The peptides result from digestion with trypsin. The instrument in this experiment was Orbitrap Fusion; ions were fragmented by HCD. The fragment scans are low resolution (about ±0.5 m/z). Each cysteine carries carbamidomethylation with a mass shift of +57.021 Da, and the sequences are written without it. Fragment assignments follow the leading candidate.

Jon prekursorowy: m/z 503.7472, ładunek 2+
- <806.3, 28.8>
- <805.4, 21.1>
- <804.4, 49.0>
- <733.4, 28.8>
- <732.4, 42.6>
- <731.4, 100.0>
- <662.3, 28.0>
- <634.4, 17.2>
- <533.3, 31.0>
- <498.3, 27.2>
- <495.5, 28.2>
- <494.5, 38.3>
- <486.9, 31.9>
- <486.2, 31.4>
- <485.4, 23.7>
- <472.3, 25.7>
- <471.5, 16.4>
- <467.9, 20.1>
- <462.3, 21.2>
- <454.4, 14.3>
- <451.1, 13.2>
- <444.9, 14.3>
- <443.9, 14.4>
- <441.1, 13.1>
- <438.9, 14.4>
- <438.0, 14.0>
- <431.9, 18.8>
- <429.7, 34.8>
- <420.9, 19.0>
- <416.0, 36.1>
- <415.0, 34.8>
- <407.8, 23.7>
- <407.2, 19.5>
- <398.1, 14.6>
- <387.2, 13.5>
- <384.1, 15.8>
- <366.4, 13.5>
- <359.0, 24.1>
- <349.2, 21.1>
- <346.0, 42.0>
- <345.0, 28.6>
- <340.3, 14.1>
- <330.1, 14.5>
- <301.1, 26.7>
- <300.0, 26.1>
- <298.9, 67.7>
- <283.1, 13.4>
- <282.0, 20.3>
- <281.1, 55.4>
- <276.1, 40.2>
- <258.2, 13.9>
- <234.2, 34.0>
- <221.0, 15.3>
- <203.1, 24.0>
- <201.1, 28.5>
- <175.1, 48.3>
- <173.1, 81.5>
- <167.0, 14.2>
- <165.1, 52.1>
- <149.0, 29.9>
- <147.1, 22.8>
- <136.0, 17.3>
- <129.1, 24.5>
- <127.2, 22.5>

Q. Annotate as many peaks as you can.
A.
m/z 147.1: y1
m/z 234.2: y2
m/z 349.2: y3
m/z 462.3: y4
m/z 533.3: y5
m/z 634.4: y6
m/z 731.4: y7
m/z 366.4: y7^2+
m/z 276.1: b2
m/z 129.1: y1-18
m/z 258.2: b2-18
m/z 494.5: p-18^2+
m/z 732.4: y7 iso1

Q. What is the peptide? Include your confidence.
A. M(+15.99)QPTAIDSK, probability 99%